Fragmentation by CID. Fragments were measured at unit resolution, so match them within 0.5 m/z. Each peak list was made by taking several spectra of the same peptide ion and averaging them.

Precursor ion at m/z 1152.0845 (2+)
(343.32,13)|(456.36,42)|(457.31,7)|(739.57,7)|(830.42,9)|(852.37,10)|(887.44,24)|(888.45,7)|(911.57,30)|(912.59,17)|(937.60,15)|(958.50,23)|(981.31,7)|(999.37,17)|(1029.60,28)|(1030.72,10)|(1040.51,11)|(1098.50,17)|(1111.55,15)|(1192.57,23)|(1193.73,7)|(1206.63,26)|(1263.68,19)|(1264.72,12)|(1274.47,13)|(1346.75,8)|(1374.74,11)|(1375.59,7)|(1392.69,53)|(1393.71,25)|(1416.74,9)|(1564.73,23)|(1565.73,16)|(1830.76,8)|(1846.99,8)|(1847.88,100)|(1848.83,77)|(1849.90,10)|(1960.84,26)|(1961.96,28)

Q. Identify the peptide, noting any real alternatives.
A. [TMT6plex]-ILPWGDEAYAAGGSSAANAPR (secure)

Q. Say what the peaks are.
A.
  343.32 b1 or y3
  456.36 b2
  457.31 y4
  739.57 b4
  830.42 y9
  887.44 y10
  888.45 y10 iso1
  911.57 b6
  912.59 b6 iso1
  958.50 y11
  981.31 y20^2
  1029.60 y12
  1030.72 y12 iso1
  1040.51 b7
  1111.55 b8
  1192.57 y13
  1193.73 y13 iso1
  1263.68 y14
  1264.72 y14 iso1
  1374.74 y15-18
  1392.69 y15
  1393.71 y15 iso1
  1416.74 b11
  1564.73 y17
  1565.73 y17 iso1
  1830.76 y19-17
  1846.99 b17
  1847.88 y19
  1848.83 y19 iso1
  1960.84 y20
  1961.96 y20 iso1

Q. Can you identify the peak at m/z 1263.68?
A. m/z 1263.68 is y14: the last 14 residues (AYAAGGSSAANAPR), charge 1+.